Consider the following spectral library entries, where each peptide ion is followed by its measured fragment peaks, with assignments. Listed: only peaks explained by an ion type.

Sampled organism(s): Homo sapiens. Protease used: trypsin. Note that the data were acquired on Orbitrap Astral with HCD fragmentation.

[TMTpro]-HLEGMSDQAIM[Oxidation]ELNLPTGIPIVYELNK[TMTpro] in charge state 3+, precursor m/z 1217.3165
238.12 22 PTG-H2O internal
256.13 19 PTG internal
261.13 16 IM[Oxidation] internal
277.08 37 M[Oxidation]E internal
341.22 41 LNL internal
369.21 19 LPTG internal
390.17 42 IM[Oxidation]E internal
392.18 20 VYE internal
442.27 33 b1
451.32 32 y1
473.28 22 PIVY internal
565.36 38 y2
601.79 65 b8++
628.81 22 b9-NH3++
637.31 77 b9++
678.45 40 y3
693.85 47 b10++
767.37 22 b11++
807.49 25 y4
831.89 61 b12++
832.39 93 b12++ isotope
872.47 17 b5
970.56 60 y5
1001.99 26 b15++
1202.57 31 b8
1273.62 68 b9
1279.75 100 y8
1386.69 43 b10
1647.95 32 y12
1889.90 28 b14
Match probability: 99%

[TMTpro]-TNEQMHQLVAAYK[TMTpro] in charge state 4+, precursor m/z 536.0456
110.07 21 H immonium
136.08 100 Y immonium
305.21 13 intact tag
406.26 10 b1
451.32 93 y1
523.25 26 b6++
587.28 58 b7++
614.38 18 y2
643.82 37 b8++
685.41 9 y3
693.37 33 b9++
728.88 12 b10++
764.40 13 b11++
908.45 9 b5
Match probability: 99%

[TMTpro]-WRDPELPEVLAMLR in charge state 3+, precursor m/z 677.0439
175.12 94 y1
271.18 27 y2-NH3
326.17 17 PEV internal
381.71 44 b3++
402.21 14 y3-NH3
464.77 25 y8++
494.77 18 b5++
551.30 20 b6++
603.37 27 y5
702.44 86 y6
713.89 47 b9++
745.40 63 b3-NH3
770.43 43 b10++
805.95 19 b11++
831.47 20 y7
928.53 67 y8
971.49 14 b5-NH3
1267.71 100 y11
Match probability: 99%